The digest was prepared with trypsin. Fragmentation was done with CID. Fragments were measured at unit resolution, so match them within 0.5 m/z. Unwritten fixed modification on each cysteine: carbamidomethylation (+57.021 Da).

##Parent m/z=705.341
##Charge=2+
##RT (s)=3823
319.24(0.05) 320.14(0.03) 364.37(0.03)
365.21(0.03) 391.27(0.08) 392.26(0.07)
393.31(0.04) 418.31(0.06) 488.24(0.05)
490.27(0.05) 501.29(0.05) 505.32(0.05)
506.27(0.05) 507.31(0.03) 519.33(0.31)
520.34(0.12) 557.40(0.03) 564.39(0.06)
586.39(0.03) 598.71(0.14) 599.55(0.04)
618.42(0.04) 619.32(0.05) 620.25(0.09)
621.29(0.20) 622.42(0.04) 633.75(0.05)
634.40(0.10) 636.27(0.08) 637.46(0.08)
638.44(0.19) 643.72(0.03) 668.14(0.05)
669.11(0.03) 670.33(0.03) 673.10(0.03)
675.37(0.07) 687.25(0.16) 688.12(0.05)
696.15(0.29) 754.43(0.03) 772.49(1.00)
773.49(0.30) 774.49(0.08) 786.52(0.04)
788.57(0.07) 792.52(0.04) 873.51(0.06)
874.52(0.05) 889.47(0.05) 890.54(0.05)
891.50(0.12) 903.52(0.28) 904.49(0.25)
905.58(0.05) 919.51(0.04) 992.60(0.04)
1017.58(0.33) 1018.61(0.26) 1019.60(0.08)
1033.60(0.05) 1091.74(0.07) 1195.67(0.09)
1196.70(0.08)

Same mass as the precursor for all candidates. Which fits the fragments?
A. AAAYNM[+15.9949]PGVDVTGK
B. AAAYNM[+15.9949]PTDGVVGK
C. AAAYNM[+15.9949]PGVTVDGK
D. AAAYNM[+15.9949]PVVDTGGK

Final answer: C, AAAYNM[+15.9949]PGVTVDGK.

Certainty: 99%
Peak identities: 319.24 y3 | 418.31 y4 | 519.33 y5 | 618.42 y6 | 675.37 y7 | 772.49 y8 | 919.51 y9 | 1033.60 y10 | 598.71 y11²⁺ | 634.40 y12²⁺ | 638.44 b6 | 792.52 b8 | 891.50 b9 | 992.60 b10 | 501.29 y5-H2O | 754.43 y8-H2O | 620.25 b6-H2O | 621.29 b6-NH3 | 873.51 b9-H2O | 520.34 y5 iso1 | 622.42 b6-NH3 iso1 | 773.49 y8 iso1